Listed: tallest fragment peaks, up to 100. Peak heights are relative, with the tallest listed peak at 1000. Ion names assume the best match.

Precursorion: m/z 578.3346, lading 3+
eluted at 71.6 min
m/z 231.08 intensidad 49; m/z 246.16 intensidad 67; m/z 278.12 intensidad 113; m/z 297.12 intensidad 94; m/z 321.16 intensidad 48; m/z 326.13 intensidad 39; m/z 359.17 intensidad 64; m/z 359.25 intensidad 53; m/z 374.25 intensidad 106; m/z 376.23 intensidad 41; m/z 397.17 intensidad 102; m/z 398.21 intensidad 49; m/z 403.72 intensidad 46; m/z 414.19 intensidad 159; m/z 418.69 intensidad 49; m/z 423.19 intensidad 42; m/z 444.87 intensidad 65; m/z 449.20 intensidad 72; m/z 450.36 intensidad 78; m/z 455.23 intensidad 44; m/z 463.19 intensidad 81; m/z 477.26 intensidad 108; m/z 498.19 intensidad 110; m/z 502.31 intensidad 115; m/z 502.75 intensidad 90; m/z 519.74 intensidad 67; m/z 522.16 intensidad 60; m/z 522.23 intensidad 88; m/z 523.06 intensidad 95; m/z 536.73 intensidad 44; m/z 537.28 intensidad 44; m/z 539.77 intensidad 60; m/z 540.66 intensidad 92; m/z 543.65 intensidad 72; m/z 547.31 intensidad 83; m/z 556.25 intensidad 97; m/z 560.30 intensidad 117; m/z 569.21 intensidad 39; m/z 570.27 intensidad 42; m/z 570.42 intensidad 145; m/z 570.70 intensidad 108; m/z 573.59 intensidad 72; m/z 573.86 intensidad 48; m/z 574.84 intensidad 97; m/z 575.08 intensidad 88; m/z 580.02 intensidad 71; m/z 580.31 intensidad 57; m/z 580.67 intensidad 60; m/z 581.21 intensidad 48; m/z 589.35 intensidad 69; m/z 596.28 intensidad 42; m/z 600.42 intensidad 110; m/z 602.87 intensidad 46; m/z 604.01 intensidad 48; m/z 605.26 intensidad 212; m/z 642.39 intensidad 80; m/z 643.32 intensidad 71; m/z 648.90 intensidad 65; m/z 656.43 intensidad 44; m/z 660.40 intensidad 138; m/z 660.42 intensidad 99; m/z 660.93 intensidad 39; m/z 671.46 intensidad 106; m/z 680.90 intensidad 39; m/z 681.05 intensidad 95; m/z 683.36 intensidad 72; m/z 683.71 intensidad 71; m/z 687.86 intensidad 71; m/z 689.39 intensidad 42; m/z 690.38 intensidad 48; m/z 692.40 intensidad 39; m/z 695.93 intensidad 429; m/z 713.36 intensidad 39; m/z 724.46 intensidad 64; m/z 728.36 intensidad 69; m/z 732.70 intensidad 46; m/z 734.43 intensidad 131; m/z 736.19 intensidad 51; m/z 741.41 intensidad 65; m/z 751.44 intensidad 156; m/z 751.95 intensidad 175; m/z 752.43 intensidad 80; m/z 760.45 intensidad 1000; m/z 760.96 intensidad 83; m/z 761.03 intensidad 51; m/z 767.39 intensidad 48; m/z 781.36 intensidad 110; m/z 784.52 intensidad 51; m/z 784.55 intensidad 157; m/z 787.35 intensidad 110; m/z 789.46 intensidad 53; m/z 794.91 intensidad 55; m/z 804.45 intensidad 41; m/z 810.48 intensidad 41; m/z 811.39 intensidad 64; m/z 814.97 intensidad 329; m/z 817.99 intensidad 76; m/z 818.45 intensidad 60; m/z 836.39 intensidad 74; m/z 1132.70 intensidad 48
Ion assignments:
y3 +ARK	374.25
y5 +LL	600.42
y6 +A	671.46
y7 +L	784.55
y12 2+	660.40
y13 2+ +A	695.93
y14 2+ +E	760.45
b4	414.19
b8	836.39
y14-H2O 2+	751.44
y14-NH3 2+	751.95
b3-NH3	326.13
b4-NH3	397.17
int. ATSY	423.19
Match: NVEATSYALLALLARK [0.99]
Modified residues: none
Molecular formula: C78H133N21O23
Calculated monoisotopic mass: 1731.9883 Da
Precursor error: -3.7 ppm
Share of listed intensity explained: 31%
Order taken from the database: N1-V2, T5-A8, A14-K16

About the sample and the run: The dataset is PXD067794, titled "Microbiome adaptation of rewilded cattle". This one is from Bos taurus. Sample conditions: material: feces; setting: rewilded free-ranging herd, forest and coastal foraging; extract: microbial cell protein, in-gel tryptic digest. Digestion of the proteins employed trypsin. Data were collected on timsTOF Pro.